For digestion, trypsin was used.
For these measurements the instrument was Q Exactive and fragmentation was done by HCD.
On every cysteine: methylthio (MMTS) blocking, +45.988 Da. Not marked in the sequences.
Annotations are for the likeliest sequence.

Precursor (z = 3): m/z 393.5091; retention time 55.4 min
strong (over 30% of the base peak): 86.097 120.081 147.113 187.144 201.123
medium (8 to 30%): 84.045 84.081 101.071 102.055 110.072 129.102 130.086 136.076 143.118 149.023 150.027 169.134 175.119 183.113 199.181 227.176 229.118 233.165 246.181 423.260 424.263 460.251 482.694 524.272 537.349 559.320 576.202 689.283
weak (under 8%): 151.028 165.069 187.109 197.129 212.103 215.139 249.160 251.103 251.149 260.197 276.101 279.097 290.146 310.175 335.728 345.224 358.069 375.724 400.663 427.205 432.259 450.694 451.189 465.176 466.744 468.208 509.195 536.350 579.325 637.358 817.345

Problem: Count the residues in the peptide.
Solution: The peptide has 9 residues.

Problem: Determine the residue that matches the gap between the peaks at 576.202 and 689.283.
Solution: The peaks are 113.081 apart, matching leucine or isoleucine (L/I) with residue mass 113.084.

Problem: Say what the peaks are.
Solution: 84.045 is immonium Q-NH3, 86.097 is immonium L/I, 101.071 is immonium Q, 110.072 is immonium H, 175.119 is y1, 187.144 is a2, 197.129 is b2-H2O, 215.139 is b2, 290.146 is y2, 400.663 is y6-NH3++, 427.205 is y3, 450.694 is y7-CH4SO++, 482.694 is y7++, 576.202 is y4, 689.283 is y5, 817.345 is y6

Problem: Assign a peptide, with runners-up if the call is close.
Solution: TIM[Oxidation]QLCHDR 99%

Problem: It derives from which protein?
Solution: DNA-directed RNA polymerases I, II, and III subunit RPABC1 (POLR2E, P19388), residues 16 to 24.

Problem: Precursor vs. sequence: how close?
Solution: Compared with the calculated m/z (393.5087), the error amounts to +1.1 ppm.